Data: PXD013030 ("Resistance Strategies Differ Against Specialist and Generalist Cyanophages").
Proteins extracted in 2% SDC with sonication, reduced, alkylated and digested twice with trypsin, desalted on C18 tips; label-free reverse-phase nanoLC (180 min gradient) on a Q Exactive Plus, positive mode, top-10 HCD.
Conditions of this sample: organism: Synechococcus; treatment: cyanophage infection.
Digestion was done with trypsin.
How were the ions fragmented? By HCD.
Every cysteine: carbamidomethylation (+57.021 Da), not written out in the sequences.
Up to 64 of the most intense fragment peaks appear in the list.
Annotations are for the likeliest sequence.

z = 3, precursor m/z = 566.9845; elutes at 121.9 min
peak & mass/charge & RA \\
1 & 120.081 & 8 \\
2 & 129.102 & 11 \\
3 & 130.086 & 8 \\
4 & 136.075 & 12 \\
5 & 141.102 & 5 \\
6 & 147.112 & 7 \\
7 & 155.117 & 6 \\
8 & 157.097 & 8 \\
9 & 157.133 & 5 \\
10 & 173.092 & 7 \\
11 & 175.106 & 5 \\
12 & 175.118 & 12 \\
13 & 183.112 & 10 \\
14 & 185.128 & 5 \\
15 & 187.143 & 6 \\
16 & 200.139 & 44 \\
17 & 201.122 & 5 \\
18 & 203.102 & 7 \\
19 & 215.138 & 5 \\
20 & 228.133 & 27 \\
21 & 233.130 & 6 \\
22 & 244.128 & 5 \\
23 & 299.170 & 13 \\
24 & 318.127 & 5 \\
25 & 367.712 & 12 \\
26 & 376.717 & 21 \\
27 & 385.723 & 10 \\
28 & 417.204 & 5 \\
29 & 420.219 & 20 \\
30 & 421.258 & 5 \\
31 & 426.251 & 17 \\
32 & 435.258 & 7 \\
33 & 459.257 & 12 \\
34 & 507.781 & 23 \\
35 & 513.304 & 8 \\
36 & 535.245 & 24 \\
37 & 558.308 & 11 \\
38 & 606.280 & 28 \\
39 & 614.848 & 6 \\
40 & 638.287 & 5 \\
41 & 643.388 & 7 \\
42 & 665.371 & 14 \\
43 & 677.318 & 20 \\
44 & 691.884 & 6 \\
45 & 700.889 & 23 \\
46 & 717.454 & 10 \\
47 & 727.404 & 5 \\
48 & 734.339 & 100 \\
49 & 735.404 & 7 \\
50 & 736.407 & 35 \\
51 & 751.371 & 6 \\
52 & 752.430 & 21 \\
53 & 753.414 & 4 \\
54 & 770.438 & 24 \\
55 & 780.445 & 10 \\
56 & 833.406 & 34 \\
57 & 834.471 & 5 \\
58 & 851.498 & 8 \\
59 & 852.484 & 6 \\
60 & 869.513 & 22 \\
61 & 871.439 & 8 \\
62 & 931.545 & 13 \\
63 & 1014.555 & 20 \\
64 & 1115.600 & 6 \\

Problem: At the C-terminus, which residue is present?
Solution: Arginine, i.e. R.

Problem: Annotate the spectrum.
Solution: 175.118 is y1; 200.139 is a2; 228.133 is b2; 244.128 is int. AAT; 299.170 is b3; 459.257 is y7++; 507.781 is y8++; 558.308 is y9++; 614.848 is y10++; 643.388 is y5; 665.371 is y11++; 691.884 is y12-H2O++; 700.889 is y12++; 727.404 is y13-H2O++; 736.407 is y13++; 780.445 is y6; 1014.555 is y8; 1115.600 is y9

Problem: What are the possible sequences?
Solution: NLAATITPHHLQINR
Estimated confidence: 0.99

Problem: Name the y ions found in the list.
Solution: y1, y5, y6, y7, y8, y9, y10, y11, y12 and y13.

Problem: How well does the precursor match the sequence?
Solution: Since the calculated m/z is 566.9848, the error works out to -0.5 ppm.

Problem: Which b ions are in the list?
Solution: b2 and b3.

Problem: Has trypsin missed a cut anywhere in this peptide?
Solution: Zero.